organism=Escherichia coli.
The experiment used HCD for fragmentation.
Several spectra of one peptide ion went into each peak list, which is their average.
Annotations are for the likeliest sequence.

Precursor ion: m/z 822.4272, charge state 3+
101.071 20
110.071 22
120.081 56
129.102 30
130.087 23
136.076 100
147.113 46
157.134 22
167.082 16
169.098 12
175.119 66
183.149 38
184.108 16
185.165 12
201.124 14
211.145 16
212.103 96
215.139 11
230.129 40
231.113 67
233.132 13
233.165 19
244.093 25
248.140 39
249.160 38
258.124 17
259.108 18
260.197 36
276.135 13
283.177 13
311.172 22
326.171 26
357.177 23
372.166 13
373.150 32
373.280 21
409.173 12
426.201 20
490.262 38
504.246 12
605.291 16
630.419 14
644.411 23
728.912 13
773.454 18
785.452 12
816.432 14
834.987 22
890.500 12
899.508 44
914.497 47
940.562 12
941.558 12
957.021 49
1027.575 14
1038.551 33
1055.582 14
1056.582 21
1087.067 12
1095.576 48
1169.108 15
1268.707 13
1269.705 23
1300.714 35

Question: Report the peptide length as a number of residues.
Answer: 21 amino acid residues.

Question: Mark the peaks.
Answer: [(175.119, "y1 +R"), (644.411, "y6"), (773.454, "y7 +E"), (1300.714, "y12"), (728.912, "y13^2 +R"), (785.452, "y14^2 +I"), (834.987, "y15^2 +V"), (899.508, "y16^2 +E"), (957.021, "y17^2 +D"), (1038.551, "y18^2 +Y"), (1095.576, "y19^2 +N"), (1169.108, "y20^2 +F"), (276.135, "b2 +QF"), (890.500, "y16-H2O^2"), (1087.067, "y19-NH3^2"), (258.124, "b2-H2O"), (259.108, "b2-NH3"), (372.166, "b3-H2O"), (373.150, "b3-NH3"), (101.071, "a1"), (248.140, "a2"), (816.432, "p-H2O^3"), (201.124, "int TV"), (215.139, "int TL"), (120.081, "immonium F"), (136.076, "immonium Y")]

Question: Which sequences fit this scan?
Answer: QFNYDEVIRPETTVEALATLR
Reliability: firm, 99%

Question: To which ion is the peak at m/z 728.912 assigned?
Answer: The annotation at m/z 728.912 is y13^2, which stands for the last 13 residues (RPETTVEALATLR), charge 2+.

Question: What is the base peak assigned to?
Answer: The signal at m/z 136.076 corresponds to immonium Y, namely the immonium ion of tyrosine.

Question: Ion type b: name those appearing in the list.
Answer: b2.